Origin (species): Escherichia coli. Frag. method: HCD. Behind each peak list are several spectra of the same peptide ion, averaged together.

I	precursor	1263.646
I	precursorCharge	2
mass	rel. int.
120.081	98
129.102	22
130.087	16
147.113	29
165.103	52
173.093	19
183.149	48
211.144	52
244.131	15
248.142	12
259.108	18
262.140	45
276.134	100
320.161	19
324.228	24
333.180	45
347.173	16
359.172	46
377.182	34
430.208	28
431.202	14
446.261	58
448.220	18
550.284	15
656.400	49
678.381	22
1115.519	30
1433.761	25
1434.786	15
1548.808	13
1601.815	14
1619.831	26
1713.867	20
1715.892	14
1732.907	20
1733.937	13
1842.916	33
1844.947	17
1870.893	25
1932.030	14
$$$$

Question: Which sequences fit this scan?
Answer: FQTAFAQLADNLQSALEPILADK + a sodium ion in place of a proton (+21.982 Da) (site open)
Match confidence: high, 99%
Other candidates: n/a

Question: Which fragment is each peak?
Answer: 147.113 = y1; 262.140 = y2; 333.180 = y3; 446.261 = y4; 656.400 = y6; 1433.761 = y13; 1619.831 = y15; 1732.907 = y16; 276.134 = b2; 377.182 = b3; 448.220 = b4; 1870.893 = b17; 129.102 = y1-18; 130.087 = y1-17; 244.131 = y2-18; 1601.815 = y15-18; 1715.892 = y16-17; 259.108 = b2-17; 359.172 = b3-18; 430.208 = b4-18; 248.142 = a2; 1842.916 = a17; 173.093 = TA internal; 183.149 = PI-28 internal; 211.144 = PI internal; 320.161 = TAF internal; 324.228 = PIL internal; 347.173 = FAQ internal; 120.081 = Imm-F; 1434.786 = y13 isotope; 1733.937 = y16 isotope

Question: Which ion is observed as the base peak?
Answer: Ion: b2. m/z: 276.134. Corresponds to the first 2 residues (FQ), charge 1+.

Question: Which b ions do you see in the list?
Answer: b2, b3, b4 and b17.